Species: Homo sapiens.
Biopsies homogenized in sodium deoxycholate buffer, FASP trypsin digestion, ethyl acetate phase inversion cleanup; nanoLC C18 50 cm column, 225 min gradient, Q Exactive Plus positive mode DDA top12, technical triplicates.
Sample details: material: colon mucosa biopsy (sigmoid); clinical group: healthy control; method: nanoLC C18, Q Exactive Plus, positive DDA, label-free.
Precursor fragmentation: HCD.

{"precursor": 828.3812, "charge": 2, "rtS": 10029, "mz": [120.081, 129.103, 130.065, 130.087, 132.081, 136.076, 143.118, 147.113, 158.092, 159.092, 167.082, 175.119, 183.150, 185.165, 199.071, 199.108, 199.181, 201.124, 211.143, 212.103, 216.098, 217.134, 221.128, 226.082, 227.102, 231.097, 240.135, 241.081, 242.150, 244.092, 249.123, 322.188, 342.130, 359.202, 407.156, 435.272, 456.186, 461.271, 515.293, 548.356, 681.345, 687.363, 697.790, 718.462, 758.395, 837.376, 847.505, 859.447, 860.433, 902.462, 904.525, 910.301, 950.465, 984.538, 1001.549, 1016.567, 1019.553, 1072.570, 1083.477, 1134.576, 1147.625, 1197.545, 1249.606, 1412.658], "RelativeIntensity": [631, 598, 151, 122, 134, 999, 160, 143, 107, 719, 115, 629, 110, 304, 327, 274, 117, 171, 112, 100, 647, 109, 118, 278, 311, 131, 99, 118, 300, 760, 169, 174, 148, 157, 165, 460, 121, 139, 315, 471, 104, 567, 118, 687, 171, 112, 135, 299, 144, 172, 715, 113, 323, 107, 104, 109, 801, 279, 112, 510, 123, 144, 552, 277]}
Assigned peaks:
  175.119 y1
  322.188 y2
  435.272 y3
  548.356 y4
  718.462 y6
  847.505 y7
  904.525 y8
  1019.553 y9
  1134.576 y10
  1249.606 y11
  1412.658 y12
  244.092 b2
  407.156 b3
  158.092 y1-NH3
  1001.549 y9-H2O
  226.082 b2-H2O
  216.098 a2
  120.081 immonium F
  136.076 immonium Y
Interpretation: NEYDDN[Deamidated]GEGIILFR
P(correct): 0.99
Other contenders: none in contention
Mods: deamidation on N6 | Calculated mass: 1654.7475 Da | Intensity explained: 51% | From protein: Protein disulfide-isomerase A3 (PDIA3, P30101) | Residues: 194-207 | Taxon: Homo sapiens | Precursor neutral mass: 1654.748 Da